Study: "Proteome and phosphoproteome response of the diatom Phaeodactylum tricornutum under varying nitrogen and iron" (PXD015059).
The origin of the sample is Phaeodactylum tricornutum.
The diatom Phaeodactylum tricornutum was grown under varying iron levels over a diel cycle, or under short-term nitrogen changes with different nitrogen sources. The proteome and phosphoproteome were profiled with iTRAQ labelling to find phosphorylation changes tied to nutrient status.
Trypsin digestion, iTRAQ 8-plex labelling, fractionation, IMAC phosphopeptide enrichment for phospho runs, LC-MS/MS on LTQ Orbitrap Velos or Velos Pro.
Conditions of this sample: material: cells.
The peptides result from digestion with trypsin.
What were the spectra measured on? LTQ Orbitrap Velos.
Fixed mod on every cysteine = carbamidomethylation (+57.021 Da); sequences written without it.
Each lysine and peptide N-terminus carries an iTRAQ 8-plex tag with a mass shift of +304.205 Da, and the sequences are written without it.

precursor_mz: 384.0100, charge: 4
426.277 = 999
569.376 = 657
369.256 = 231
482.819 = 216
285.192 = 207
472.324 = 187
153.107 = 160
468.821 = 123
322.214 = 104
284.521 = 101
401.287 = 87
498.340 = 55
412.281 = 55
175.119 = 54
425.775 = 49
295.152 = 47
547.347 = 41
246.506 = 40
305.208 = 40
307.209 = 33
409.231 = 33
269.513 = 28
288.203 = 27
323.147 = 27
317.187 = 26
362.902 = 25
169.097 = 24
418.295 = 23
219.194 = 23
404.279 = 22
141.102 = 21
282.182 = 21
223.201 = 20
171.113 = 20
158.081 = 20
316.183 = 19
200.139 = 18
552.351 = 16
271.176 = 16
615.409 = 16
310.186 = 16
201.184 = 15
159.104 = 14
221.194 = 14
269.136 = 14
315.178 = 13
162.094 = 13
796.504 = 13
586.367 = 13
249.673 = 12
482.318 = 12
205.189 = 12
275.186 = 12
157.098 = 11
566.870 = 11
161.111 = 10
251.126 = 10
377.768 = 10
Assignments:
m/z 426.28: b2++
m/z 569.38: y5
m/z 369.26: b1++
m/z 482.82: b3++
m/z 285.19: y5++
m/z 472.32: y4
m/z 401.29: y3
m/z 175.12: y1
m/z 288.20: y2
m/z 169.10: internal PA
m/z 141.10: internal PA-CO
m/z 282.18: internal LPA
m/z 552.35: y5-NH3
m/z 271.18: y2-NH3
m/z 796.50: y7
m/z 566.87: b5++
Likeliest peptide: KNLPALIR
Confidence in the match: 0.99
PTMs: only the fixed ones | Precursor error: +5.6 ppm | Backbone bonds with an ion: 7 of 7 | Protein's organism: Phaeodactylum tricornutum | Measured neutral mass: 1532.011 Da | Residues whose order the peaks leave open: none